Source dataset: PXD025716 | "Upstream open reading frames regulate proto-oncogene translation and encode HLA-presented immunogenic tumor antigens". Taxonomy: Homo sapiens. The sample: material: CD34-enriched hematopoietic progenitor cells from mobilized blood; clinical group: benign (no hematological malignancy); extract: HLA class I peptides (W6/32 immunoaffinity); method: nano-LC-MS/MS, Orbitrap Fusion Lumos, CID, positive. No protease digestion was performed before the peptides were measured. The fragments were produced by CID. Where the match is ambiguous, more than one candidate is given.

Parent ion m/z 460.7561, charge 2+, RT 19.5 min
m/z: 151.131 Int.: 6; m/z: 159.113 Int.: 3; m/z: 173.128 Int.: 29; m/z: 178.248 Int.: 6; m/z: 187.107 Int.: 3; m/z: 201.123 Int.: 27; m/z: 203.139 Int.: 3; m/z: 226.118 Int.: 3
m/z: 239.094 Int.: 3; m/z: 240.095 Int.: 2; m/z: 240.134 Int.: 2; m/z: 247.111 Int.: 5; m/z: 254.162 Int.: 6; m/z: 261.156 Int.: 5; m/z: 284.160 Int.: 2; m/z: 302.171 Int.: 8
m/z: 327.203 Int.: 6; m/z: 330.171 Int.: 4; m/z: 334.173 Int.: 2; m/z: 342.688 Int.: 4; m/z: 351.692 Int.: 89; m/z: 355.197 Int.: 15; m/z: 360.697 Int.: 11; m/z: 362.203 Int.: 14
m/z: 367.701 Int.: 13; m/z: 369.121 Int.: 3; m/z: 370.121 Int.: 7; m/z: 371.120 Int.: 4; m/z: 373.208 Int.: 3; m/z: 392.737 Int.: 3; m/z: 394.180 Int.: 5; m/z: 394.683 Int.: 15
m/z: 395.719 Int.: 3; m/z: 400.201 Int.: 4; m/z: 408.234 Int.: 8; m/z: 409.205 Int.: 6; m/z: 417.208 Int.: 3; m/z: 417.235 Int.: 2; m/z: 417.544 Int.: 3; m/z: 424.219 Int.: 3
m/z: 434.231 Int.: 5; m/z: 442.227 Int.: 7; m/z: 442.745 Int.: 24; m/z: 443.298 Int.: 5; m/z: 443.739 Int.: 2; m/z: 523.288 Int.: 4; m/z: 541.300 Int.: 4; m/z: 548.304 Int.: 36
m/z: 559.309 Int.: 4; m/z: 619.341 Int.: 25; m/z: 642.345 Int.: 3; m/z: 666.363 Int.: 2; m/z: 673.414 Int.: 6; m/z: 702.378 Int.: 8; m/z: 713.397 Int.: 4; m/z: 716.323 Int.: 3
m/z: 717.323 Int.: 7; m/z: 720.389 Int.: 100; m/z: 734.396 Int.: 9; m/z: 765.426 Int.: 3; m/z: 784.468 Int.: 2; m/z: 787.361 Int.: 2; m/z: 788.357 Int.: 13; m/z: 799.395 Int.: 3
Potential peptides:
- SLTASVTNK	almost certain, 99%
Modifications: none
Molecular formula: C38H69N11O15
Calculated monoisotopic mass: 919.4975 Da
Precursor error: +0.2 ppm
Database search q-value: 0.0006
Protein: Nuclear pore membrane glycoprotein 210 (NUP210, Q8TEM1)
Protein positions: 1055-1063
Organism: Homo sapiens
Neutral mass: 919.498 Da
Order taken from the database: S5-V6, N8-K9
Marked peaks:
159.113 int(SV-CO)
173.128 a2
187.107 int(SV)
201.123 b2
261.156 y2
284.160 b3-H2O
302.171 b3
351.692 y7-H2O++
355.197 b4-H2O
360.697 y7++
362.203 y3
373.208 b4
408.234 y8-H2O++
417.235 y8++
442.227 b5-H2O
541.300 b6-H2O
548.304 y5
559.309 b6
619.341 y6
642.345 b7-H2O
702.378 y7-H2O
720.389 y7